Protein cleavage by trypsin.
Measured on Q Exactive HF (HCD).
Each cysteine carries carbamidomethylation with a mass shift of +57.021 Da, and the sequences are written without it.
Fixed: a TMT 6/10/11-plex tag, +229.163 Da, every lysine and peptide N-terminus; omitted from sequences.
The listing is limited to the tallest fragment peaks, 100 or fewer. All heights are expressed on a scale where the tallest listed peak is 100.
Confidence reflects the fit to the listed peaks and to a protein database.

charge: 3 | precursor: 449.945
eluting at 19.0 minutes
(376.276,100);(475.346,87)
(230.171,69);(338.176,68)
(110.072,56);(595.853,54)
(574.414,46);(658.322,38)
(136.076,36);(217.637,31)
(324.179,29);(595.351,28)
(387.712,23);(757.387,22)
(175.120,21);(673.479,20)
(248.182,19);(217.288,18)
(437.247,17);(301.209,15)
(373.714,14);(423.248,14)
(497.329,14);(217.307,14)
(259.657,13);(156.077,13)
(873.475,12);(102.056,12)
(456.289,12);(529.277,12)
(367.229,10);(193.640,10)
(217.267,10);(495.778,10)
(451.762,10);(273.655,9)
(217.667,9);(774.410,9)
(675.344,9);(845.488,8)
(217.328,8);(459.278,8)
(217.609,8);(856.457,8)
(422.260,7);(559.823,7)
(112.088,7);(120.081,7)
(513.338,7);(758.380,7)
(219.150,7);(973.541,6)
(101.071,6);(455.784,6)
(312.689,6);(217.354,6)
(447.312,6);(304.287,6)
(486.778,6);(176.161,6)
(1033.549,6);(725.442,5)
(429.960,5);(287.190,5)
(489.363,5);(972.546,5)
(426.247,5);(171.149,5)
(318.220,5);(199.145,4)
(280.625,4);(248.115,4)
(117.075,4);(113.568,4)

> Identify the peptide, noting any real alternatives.
1. RCEVVVK	0.99

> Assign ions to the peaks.
376.28 -> y1 | 475.35 -> y2 | 574.41 -> y3 | 673.48 -> y4 | 193.64 -> b1++ | 273.66 -> b2++ | 675.34 -> b3 | 338.18 -> b3++ | 774.41 -> b4 | 387.71 -> b4++ | 873.48 -> b5 | 437.25 -> b5++ | 972.55 -> b6 | 486.78 -> b6++ | 529.28 -> b2-NH3 | 658.32 -> b3-NH3 | 757.39 -> b4-NH3 | 856.46 -> b5-NH3 | 845.49 -> a5 | 171.15 -> int VV-CO | 199.15 -> int VV | 102.06 -> imm(E) | 112.09 -> imm(R-NH3) | 230.17 -> intact tag